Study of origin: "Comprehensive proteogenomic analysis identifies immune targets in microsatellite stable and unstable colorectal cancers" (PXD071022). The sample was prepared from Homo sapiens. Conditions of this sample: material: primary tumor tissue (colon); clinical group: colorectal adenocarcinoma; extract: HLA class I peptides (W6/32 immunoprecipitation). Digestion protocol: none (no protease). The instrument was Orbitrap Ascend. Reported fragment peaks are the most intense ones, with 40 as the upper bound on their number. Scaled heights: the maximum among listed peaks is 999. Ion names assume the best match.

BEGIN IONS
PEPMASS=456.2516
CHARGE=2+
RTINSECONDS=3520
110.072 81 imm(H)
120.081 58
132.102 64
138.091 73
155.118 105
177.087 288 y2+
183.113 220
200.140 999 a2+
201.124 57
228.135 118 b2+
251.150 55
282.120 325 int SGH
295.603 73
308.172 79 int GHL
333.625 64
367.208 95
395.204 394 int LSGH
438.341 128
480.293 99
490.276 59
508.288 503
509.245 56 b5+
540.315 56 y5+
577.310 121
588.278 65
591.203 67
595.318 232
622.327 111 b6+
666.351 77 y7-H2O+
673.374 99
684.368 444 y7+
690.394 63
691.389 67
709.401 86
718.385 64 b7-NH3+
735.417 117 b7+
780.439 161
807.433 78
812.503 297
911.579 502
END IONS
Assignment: NLSGHLLSA
Estimated confidence: high
Modified residues: none
Formula: C39H66N12O13
Theoretical neutral mass: 910.4872 Da
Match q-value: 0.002
Precursor neutral mass: 910.489 Da